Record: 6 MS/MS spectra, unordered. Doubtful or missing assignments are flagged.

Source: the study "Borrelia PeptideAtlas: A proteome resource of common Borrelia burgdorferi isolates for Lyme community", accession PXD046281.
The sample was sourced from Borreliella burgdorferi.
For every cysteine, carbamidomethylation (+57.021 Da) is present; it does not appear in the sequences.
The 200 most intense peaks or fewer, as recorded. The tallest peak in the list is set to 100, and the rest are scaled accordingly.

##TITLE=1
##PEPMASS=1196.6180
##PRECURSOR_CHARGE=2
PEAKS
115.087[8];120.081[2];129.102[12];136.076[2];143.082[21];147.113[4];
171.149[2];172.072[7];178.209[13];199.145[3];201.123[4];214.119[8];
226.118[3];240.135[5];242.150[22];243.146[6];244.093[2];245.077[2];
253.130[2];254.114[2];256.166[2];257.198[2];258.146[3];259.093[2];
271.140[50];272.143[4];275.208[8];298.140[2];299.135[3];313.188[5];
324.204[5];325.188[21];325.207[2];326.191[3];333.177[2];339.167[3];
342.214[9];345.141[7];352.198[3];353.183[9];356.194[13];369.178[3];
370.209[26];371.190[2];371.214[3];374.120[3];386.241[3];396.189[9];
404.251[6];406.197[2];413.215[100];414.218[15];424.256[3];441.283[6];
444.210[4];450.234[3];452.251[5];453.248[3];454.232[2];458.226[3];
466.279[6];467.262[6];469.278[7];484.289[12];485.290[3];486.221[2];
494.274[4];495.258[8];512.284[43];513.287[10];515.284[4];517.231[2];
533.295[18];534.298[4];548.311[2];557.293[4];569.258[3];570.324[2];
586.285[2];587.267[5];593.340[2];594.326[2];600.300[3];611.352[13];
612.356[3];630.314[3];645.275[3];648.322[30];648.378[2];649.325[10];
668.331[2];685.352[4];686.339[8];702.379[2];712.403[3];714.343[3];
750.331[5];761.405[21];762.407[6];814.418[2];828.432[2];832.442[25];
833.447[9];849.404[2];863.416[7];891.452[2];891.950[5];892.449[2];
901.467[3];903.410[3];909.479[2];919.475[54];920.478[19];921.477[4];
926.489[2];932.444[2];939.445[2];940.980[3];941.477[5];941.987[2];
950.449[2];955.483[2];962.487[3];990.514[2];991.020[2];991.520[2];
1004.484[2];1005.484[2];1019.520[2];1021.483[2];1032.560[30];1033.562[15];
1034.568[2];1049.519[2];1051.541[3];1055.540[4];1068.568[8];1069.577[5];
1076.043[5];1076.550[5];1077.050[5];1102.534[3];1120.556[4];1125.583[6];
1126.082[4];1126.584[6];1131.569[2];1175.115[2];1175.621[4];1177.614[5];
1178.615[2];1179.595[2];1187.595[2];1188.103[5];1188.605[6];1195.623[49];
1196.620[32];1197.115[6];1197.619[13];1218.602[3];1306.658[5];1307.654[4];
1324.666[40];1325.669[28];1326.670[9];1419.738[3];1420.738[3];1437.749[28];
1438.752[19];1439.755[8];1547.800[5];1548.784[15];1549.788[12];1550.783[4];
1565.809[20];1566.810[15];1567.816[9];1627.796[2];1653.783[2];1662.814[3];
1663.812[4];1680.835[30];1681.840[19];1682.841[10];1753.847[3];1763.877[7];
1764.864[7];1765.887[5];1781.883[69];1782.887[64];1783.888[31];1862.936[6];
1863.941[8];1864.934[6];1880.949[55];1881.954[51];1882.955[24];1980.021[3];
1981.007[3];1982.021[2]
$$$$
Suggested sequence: [+42.0106]-VVN[+0.9840]GVVTDQLEYLSAIDEEKK - 90%
PTMs: acetylation on the N-terminus and deamidation on N3 | Measured neutral mass: 2391.221 Da
Annotation:
y_1-H2O 129.102
imm(Y) 136.076
y_1 147.113
int. VV-CO 171.149
int. VV 199.145
int. VT 201.123
int. EK-H2O 240.135
int. QL 242.150
int. DQ 244.093
int. DE 245.077
int. GVV 256.166
y_2-H2O 257.198
int. EK 258.146
int. EE 259.093
y_2 275.208
int. TDQ 345.141
int. QLE-H2O 353.183
int. QLE 371.190
int. DEE 374.120
y_3-H2O 386.241
y_3 404.251
int. LEY 406.197
int. VTDQ 444.210
int. TDQL 458.226
int. DQLE 486.221
y_4-H2O 515.284
y_4 533.295
y_4 13C 534.298
y_5-H2O 630.314
y_5 648.322
y_5 13C 649.325
y_6 761.405
y_6 13C 762.407
y_7 832.442
y_7 13C 833.447
y_15^2 891.452
y_8-H2O 901.467
y_8 919.475
y_8 13C 920.478
y_8 13C2 921.477
y_16^2 940.980
y_16^2 13C 941.477
y_16^2 13C2 941.987
b_9 955.483
y_17^2 990.514
y_17^2 13C 991.020
y_17^2 13C2 991.520
y_9 1032.560
y_9 13C 1033.562
y_9 13C2 1034.568
b_10-NH3 1051.541
b_10 1068.568
b_10 13C 1069.577
y_10-H2O 1177.614
y_10-H2O 13C 1178.615
b_11-H2O 1179.595
precursor-NH3^2 1188.103
precursor-NH3^2 13C 1188.605
precursor^2 1196.620
precursor^2 13C 1197.115
precursor^2 13C2 1197.619
y_11-H2O 1306.658
y_11-H2O 13C 1307.654
y_11 1324.666
y_11 13C 1325.669
y_11 13C2 1326.670
y_12-H2O 1419.738
y_12-H2O 13C 1420.738
y_12 1437.749
y_12 13C 1438.752
y_12 13C2 1439.755
y_13-H2O 1547.800
y_13-NH3 1548.784
y_13-NH3 13C 1549.788
y_13-NH3 13C2 1550.783
y_13 1565.809
y_13 13C 1566.810
y_13 13C2 1567.816
y_14-H2O 1662.814
y_14-NH3 1663.812
y_14 1680.835
y_14 13C 1681.840
y_14 13C2 1682.841
y_15-H2O 1763.877
y_15-H2O 13C 1764.864
y_15-H2O 13C2 1765.887
y_15 1781.883
y_15 13C 1782.887
y_15 13C2 1783.888
y_16-H2O 1862.936
y_16-NH3 1863.941
y_16-NH3 13C 1864.934
y_16 1880.949
y_16 13C 1881.954
y_16 13C2 1882.955
y_17 1980.021
y_17 13C 1981.007
y_17 13C2 1982.021

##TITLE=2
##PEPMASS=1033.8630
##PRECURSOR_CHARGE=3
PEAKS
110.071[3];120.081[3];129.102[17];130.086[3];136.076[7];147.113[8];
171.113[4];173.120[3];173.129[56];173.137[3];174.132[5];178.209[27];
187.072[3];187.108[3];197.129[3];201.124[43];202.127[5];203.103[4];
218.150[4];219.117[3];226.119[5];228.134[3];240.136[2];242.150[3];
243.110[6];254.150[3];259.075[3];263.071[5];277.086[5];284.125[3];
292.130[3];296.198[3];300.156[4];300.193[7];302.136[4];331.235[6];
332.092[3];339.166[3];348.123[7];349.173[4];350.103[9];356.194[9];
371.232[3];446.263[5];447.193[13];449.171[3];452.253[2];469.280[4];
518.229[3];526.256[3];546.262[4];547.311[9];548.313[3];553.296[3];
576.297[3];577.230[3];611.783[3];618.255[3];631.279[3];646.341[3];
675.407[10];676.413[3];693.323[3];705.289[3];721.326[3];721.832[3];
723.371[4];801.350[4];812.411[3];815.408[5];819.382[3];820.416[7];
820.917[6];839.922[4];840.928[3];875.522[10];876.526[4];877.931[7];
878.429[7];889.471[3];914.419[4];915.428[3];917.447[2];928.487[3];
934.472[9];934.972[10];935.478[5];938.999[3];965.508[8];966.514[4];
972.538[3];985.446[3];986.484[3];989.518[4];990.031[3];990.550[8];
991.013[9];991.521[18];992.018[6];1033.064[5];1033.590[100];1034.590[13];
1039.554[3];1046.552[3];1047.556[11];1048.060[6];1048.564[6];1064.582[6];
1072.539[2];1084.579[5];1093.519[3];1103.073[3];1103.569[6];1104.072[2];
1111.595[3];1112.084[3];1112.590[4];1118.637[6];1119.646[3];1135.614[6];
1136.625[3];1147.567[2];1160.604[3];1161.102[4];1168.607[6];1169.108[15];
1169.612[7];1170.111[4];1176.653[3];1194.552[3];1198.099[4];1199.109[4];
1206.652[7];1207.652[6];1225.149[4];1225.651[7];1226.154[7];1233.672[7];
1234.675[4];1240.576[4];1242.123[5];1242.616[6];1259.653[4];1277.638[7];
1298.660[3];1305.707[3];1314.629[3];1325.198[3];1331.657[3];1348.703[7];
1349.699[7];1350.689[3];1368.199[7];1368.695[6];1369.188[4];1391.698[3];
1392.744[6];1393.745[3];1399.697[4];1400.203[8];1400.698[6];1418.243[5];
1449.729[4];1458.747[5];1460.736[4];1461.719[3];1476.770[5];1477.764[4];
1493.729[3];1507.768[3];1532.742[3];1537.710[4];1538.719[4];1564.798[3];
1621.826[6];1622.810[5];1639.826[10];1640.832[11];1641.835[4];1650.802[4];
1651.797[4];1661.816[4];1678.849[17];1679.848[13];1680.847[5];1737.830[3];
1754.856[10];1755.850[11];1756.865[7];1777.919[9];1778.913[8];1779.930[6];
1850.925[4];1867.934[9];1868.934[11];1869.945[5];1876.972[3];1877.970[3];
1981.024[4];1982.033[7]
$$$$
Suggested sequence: SIVSDM[+15.9949]LNQLLLDYQDDKDSIKTDIAK as its M+2 isotope - 95%
PTMs: oxidation on M6 | Measured neutral mass: 3098.567 Da (M+2 peak)
Annotation:
y_1-H2O 129.102
y_1-NH3 130.086
imm(Y) 136.076
y_1 147.113
a_2 173.129
a_2 13C 174.132
int. VS 187.108
b_2 201.124
b_2 13C 202.127
y_2 218.150
int. LN 228.134
int. QL 242.150
int. NQ 243.110
int. DM[+15.9949] 263.071
int. VSD-H2O 284.125
int. YQ 292.130
int. DIA 300.156
b_3 300.193
int. VSD 302.136
y_3 331.235
int. SDM[+15.9949]-H2O 332.092
int. SDM[+15.9949] 350.103
int. LNQ 356.194
y_4 446.263
int. VSDM[+15.9949] 449.171
int. LNQL 469.280
y_5 547.311
y_5 13C 548.313
b_6-H2O 631.279
y_6 675.407
y_6 13C 676.413
b_8-CH4SO 812.411
y_14^2 820.416
y_14^2 13C 820.917
y_8 875.522
y_8 13C 876.526
y_15^2 877.931
y_15^2 13C 878.429
y_16^2 934.472
y_16^2 13C 934.972
y_16^2 13C2 935.478
y_9-H2O 972.538
y_9 990.550
y_17^2 991.013
y_17^2 13C 991.521
y_17^2 13C2 992.018
y_18^2 1047.556
y_18^2 13C 1048.060
y_18^2 13C2 1048.564
y_19-NH3^2 1103.073
y_19-NH3^2 13C 1103.569
y_19-NH3^2 13C2 1104.072
y_19^2 1111.595
y_19^2 13C 1112.084
y_19^2 13C2 1112.590
y_10 1118.637
y_10 13C 1119.646
y_20^2 1168.607
y_20^2 13C 1169.108
y_20^2 13C2 1169.612
y_20^2 13C3 1170.111
y_21^2 1225.149
y_21^2 13C 1225.651
y_21^2 13C2 1226.154
y_11 1233.672
y_11 13C 1234.675
y_22^2 1298.660
y_12 1348.703
y_12 13C 1349.699
y_12 13C2 1350.689
y_24^2 1399.697
y_24^2 13C 1400.203
y_24^2 13C2 1400.698
b_13 1458.747
y_13 1476.770
y_13 13C 1477.764
b_14 1621.826
b_14 13C 1622.810
y_14 1639.826
y_14 13C 1640.832
y_14 13C2 1641.835
y_15-NH3 1737.830
y_15 1754.856
y_15 13C 1755.850
y_15 13C2 1756.865
y_16-NH3 1850.925
y_16 1867.934
y_16 13C 1868.934
y_16 13C2 1869.945
y_17 1981.024
y_17 13C 1982.033

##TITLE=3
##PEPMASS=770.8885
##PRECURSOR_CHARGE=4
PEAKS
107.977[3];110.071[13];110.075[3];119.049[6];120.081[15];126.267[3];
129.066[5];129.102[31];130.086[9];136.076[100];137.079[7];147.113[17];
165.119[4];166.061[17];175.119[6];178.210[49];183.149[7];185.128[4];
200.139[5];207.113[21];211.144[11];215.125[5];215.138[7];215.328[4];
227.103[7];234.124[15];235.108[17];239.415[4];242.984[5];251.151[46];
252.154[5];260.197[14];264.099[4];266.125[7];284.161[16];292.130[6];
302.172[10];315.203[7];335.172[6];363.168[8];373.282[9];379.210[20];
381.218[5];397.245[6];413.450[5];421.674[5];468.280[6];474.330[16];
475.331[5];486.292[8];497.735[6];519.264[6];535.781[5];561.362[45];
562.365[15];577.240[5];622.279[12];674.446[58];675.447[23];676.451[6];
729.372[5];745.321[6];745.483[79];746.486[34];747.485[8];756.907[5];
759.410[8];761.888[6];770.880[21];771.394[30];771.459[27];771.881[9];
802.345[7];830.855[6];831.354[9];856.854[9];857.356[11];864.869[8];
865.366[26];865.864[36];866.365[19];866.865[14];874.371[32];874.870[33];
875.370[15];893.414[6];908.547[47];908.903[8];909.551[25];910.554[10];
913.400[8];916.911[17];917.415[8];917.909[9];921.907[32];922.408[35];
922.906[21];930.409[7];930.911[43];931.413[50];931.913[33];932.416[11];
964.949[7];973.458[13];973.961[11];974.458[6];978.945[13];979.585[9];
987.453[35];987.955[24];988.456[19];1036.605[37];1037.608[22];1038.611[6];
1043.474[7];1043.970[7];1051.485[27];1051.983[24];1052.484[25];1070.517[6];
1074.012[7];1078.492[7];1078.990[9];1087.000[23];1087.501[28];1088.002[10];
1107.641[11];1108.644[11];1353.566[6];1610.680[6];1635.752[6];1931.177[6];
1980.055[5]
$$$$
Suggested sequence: IHQNN[+0.9840]GLDTEN[+0.9840]NHNGSLLAGAYAISTLIK - 30%; else IHQNN[+0.9840]GLDTENN[+0.9840]HNGSLLAGAYAISTLIK - 25%; else IHQNN[+0.9840]GLDTENNHN[+0.9840]GSLLAGAYAISTLIK - 25%; else IHQN[+0.9840]NGLDTEN[+0.9840]NHNGSLLAGAYAISTLIK - 5%
The fragments leave the site open.
Measured neutral mass: 3079.525 Da
Annotation (top candidate):
imm(H) 110.071
int. AG 129.066
y_1-H2O 129.102
y_1-NH3 130.086
imm(Y) 136.076
imm(Y) 13C 137.079
y_1 147.113
int. LA 185.128
int. AY-CO 207.113
int. TL 215.138
int. AY 235.108
b_2 251.151
b_2 13C 252.154
y_2 260.197
int. HQ 266.125
int. IST-H2O 284.161
int. GAY 292.130
int. IST 302.172
int. AGAY 363.168
y_3 373.282
b_3 379.210
y_4 474.330
y_4 13C 475.331
b_9^2 497.735
y_5 561.362
y_5 13C 562.365
y_6 674.446
y_6 13C 675.447
y_6 13C2 676.451
b_13^2 745.321
y_7 745.483
y_7 13C 746.486
y_7 13C2 747.485
precursor^4 770.880
b_14^2 802.345
b_15^2 830.855
b_15^2 13C 831.354
b_16-H2O^2 865.366
b_16-H2O^2 13C 865.864
b_16-H2O^2 13C2 866.365
b_16-H2O^2 13C3 866.865
b_16^2 874.371
b_16^2 13C 874.870
b_16^2 13C2 875.370
b_8 893.414
y_8 908.547
y_8 13C 909.551
y_8 13C2 910.554
b_17-H2O^2 921.907
b_17-H2O^2 13C 922.408
b_17-H2O^2 13C2 922.906
b_17^2 930.911
b_17^2 13C 931.413
b_17^2 13C2 931.913
b_17^2 13C3 932.416
b_18-NH3^2 978.945
y_9 979.585
b_18^2 987.453
b_18^2 13C 987.955
b_18^2 13C2 988.456
y_10 1036.605
y_10 13C 1037.608
y_10 13C2 1038.611
b_20^2 1051.485
b_20^2 13C 1051.983
b_20^2 13C2 1052.484
b_21-NH3^2 1078.492
b_21-NH3^2 13C 1078.990
b_21^2 1087.000
b_21^2 13C 1087.501
b_21^2 13C2 1088.002
y_11 1107.641
y_11 13C 1108.644

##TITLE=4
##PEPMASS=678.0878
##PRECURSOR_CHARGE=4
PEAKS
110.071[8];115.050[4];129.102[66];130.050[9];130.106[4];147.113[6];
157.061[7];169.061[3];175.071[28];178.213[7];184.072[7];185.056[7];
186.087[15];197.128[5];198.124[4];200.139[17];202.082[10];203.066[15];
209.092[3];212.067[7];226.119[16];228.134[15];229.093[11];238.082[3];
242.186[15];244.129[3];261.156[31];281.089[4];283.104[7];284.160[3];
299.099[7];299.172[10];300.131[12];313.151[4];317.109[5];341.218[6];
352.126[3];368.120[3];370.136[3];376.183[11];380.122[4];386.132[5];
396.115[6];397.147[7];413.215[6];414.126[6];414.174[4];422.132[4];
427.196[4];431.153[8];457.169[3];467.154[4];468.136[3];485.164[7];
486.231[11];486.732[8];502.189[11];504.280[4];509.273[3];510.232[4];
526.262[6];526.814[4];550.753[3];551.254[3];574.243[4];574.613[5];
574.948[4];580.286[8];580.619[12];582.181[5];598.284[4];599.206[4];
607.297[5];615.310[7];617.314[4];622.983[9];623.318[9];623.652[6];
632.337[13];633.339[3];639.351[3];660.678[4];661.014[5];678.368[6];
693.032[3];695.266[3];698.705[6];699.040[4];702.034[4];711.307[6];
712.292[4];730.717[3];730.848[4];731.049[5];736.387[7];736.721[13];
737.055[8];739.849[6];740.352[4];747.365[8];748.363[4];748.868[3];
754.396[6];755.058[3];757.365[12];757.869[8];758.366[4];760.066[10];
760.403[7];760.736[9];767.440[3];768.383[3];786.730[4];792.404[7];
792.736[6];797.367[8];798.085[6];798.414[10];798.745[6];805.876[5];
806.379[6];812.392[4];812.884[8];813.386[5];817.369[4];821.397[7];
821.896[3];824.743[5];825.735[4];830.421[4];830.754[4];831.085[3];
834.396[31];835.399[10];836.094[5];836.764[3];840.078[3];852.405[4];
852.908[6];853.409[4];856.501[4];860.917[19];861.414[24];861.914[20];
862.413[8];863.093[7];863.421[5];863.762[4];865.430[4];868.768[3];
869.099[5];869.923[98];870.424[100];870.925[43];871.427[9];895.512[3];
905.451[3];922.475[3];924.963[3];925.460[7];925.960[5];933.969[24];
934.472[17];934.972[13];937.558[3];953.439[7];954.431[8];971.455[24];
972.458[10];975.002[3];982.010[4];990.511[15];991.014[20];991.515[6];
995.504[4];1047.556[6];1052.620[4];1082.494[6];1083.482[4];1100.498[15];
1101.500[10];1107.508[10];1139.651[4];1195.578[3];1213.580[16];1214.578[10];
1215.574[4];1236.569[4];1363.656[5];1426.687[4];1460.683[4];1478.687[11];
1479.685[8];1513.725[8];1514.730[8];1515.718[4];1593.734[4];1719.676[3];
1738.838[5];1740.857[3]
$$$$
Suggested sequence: DSNNANILKPQSNVLEHSDQKDNK as its M+1 isotope - 90%
PTMs: none | Measured neutral mass: 2708.322 Da (M+1 peak)
Annotation:
imm(H) 110.071
y_1-H2O 129.102
y_1-H2O 13C 130.106
y_1 147.113
a_2 175.071
int. SN-H2O 184.072
b_2-H2O 185.056
int. NA 186.087
int. PQ-CO 198.124
int. NI-CO 200.139
int. SN 202.082
b_2 203.066
int. PQ 226.119
int. NI 228.134
int. NN 229.093
int. LK 242.186
y_2-NH3 244.129
y_2 261.156
b_3-H2O 299.099
int. ANI 299.172
int. NNA 300.131
int. PQS 313.151
b_3 317.109
int. NIL 341.218
y_3 376.183
int. NANI 413.215
b_4-NH3 414.126
int. NNAN 414.174
int. PQSN 427.196
b_4 431.153
b_5-NH3 485.164
y_8^2 486.231
y_8^2 13C 486.732
b_5 502.189
y_4 504.280
int. PQSNV 526.262
y_9^2 550.753
y_9^2 13C 551.254
y_15^3 580.286
y_15^3 13C 580.619
b_6-NH3 599.206
y_10^2 607.297
y_5-NH3 615.310
y_16^3 622.983
y_16^3 13C 623.318
y_16^3 13C2 623.652
y_5 632.337
y_5 13C 633.339
int. PQSNVL 639.351
y_17^3 660.678
y_17^3 13C 661.014
b_7-H2O 711.307
b_7-NH3 712.292
y_19^3 736.387
y_19^3 13C 736.721
y_19^3 13C2 737.055
y_6 747.365
y_6 13C 748.363
y_13^2 757.365
y_13^2 13C 757.869
y_13^2 13C2 758.366
y_20^3 760.066
y_20^3 13C 760.403
y_20^3 13C2 760.736
y_21^3 798.085
y_21^3 13C 798.414
y_21^3 13C2 798.745
y_14-H2O^2 812.392
y_14-NH3^2 812.884
y_14-NH3^2 13C 813.386
y_7-NH3 817.369
y_14^2 821.397
y_14^2 13C 821.896
y_7 834.396
y_7 13C 835.399
y_22^3 836.094
y_15-NH3^2 861.414
y_15-NH3^2 13C 861.914
y_15-NH3^2 13C2 862.413
y_15^2 869.923
y_15^2 13C 870.424
y_15^2 13C2 870.925
y_15^2 13C3 871.427
y_16-H2O^2 924.963
y_16-NH3^2 925.460
y_16-NH3^2 13C 925.960
y_16^2 933.969
y_16^2 13C 934.472
y_16^2 13C2 934.972
y_8-NH3 954.431
y_8 971.455
y_8 13C 972.458
y_17^2 990.511
y_17^2 13C 991.014
y_17^2 13C2 991.515
y_9-H2O 1082.494
y_9-H2O 13C 1083.482
y_9 1100.498
y_9 13C 1101.500
y_10 1213.580
y_10 13C 1214.578
y_10 13C2 1215.574
y_12 1426.687
y_13 1513.725
y_13 13C 1514.730
y_13 13C2 1515.718
y_15 1738.838

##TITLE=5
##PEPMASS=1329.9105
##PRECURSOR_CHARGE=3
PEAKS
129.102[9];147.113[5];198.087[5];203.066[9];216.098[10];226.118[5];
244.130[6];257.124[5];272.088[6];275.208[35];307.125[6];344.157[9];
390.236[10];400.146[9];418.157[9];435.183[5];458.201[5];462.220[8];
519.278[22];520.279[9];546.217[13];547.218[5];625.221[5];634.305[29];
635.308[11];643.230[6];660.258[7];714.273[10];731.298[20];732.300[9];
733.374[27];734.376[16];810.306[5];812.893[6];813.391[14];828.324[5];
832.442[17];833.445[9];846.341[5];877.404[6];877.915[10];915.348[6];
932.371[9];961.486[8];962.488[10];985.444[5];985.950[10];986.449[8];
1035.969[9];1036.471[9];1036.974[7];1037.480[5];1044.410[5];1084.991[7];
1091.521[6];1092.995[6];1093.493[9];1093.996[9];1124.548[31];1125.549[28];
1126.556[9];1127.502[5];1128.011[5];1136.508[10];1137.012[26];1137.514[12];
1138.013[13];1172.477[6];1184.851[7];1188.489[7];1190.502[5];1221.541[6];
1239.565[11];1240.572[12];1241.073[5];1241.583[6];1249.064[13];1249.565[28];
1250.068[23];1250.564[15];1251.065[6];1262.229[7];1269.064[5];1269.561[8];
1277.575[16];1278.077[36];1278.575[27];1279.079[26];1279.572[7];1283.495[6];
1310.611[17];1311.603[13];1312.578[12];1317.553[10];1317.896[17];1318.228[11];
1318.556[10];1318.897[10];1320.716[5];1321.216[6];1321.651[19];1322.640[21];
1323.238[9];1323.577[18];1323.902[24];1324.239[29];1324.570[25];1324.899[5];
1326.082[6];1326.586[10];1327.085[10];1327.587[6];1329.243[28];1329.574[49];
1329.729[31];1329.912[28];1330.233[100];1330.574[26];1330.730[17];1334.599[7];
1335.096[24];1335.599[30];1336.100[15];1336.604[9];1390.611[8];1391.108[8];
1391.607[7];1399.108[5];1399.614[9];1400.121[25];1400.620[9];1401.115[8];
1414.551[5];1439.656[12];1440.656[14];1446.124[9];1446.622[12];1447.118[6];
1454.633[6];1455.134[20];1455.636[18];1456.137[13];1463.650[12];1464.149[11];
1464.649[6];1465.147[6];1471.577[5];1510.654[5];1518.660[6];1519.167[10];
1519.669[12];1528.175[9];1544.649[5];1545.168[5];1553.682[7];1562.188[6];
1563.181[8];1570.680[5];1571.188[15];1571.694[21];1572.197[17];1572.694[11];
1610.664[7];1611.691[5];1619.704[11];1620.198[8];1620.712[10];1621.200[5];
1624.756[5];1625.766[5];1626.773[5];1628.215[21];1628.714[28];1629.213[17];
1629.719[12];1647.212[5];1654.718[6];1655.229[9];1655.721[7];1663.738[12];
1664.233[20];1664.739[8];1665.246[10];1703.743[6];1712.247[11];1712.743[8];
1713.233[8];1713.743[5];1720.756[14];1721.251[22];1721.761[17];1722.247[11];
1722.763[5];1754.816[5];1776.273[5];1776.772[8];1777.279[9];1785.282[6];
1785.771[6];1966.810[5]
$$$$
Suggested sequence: no reliable match
Measured neutral mass: 3986.710 Da

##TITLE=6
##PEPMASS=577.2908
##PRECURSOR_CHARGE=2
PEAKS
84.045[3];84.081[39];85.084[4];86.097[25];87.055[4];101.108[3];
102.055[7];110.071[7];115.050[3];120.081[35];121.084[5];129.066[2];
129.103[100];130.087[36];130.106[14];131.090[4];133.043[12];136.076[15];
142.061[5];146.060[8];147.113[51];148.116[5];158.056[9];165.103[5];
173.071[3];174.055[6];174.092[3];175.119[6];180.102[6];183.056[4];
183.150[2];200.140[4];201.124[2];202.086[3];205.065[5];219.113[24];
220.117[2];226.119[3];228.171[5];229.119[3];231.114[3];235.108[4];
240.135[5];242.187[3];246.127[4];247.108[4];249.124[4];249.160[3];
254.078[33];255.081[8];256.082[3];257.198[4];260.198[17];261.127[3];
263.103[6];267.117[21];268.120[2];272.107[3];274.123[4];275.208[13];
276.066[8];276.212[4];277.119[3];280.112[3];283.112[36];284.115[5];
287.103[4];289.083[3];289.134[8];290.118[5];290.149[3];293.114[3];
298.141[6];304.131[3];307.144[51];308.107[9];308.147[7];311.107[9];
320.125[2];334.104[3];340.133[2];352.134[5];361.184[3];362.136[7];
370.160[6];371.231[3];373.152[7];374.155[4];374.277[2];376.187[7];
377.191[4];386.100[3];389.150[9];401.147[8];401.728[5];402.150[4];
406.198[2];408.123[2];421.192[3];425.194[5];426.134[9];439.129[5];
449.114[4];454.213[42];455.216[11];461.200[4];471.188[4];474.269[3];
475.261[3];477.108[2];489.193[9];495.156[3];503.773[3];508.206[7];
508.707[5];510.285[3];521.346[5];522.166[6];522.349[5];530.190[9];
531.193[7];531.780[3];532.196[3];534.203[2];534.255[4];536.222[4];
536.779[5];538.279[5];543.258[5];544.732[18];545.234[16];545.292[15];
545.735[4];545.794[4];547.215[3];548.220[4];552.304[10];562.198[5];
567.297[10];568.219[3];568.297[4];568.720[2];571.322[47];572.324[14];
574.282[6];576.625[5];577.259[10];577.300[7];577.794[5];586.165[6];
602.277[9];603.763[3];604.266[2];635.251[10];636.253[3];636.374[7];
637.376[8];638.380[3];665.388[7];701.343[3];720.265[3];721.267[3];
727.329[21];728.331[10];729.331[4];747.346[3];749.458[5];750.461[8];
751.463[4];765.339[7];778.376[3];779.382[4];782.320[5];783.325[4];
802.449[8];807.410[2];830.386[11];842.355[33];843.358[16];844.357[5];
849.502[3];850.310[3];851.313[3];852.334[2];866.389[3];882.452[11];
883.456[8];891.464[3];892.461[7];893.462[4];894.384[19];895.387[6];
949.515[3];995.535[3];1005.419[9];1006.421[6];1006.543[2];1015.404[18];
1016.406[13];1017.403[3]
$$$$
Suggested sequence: M[+15.9949]GFHIYEIK - 99%
PTMs: oxidation on M1 | Measured neutral mass: 1152.567 Da
Annotation:
imm(E-H2O) 84.045
imm(K-NH3) 84.081
imm(K-NH3) 13C 85.084
imm(L/I) 86.097
imm(K) 101.108
imm(E) 102.055
imm(H) 110.071
imm(F) 120.081
imm(F) 13C 121.084
y_1-H2O 129.103
y_1-NH3 130.087
y_1-H2O 13C 130.106
y_1-NH3 13C 131.090
imm(Y) 136.076
y_1 147.113
y_1 13C 148.116
b_2 205.065
y_2-H2O 242.187
y_2 260.198
b_3 352.134
y_3-H2O 371.231
y_6^2 401.728
int. IYE 406.198
b_4-CH4SO 425.194
a_4 461.200
y_7^2 475.261
b_4 489.193
y_8^2 503.773
b_5-CH4SO 538.279
int. HIYE 543.258
precursor-CH4SO^2 545.292
precursor-CH4SO^2 13C 545.794
y_4 552.304
a_5 574.282
b_5 602.277
y_5 665.388
b_6-CH4SO 701.343
b_6 765.339
y_6 802.449
b_7-CH4SO 830.386
a_7 866.389
b_7 894.384
b_7 13C 895.387
y_7 949.515
y_8 1006.543